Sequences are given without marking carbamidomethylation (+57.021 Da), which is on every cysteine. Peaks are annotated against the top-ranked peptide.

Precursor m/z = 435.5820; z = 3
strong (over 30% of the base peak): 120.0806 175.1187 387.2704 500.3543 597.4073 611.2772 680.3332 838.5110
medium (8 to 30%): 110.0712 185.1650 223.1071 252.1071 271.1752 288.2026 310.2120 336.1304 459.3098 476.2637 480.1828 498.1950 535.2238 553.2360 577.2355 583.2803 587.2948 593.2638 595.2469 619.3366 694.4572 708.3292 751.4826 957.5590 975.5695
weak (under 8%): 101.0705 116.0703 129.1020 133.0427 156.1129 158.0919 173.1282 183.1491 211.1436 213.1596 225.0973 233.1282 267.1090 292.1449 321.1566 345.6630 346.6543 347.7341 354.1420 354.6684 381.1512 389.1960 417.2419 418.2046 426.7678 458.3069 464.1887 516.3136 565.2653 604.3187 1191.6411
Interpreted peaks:
y5: 597.4073
y3: 387.2704
y1: 175.1187
y4: 500.3543
b6: 611.2772
y8: 838.5110
a7: 680.3332
y2: 288.2026
y7: 751.4826
H immonium: 110.0712
b6-H2O: 593.2638
y9-H2O: 957.5590
y6: 694.4572
y2-NH3: 271.1752
y9: 975.5695
b7: 708.3292
SEH-H2O internal: 336.1304
IV-CO internal: 185.1650
a6: 583.2803
PIV internal: 310.2120
b7++: 354.6684
y1-NH3: 158.0919
y11: 1191.6411
SEH internal: 354.1420
PI internal: 211.1436
EH internal: 267.1090
HS internal: 225.0973
IV internal: 213.1596
a2: 173.1282
PI-CO internal: 183.1491
b7-H2O++: 345.6630
y6++: 347.7341
Top candidate: LSEHSGPPIVIR
Probability correct: 99%
Other possibilities: none
Modifications: none | Calculated monoisotopic mass: 1303.7248 Da | Intensity explained: 69% | Bonds covered: 10 of 11

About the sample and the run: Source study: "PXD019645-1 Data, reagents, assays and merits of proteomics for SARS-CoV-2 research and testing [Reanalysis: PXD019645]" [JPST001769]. The protease used was trypsin. Acquisition was done on Orbitrap Fusion Lumos.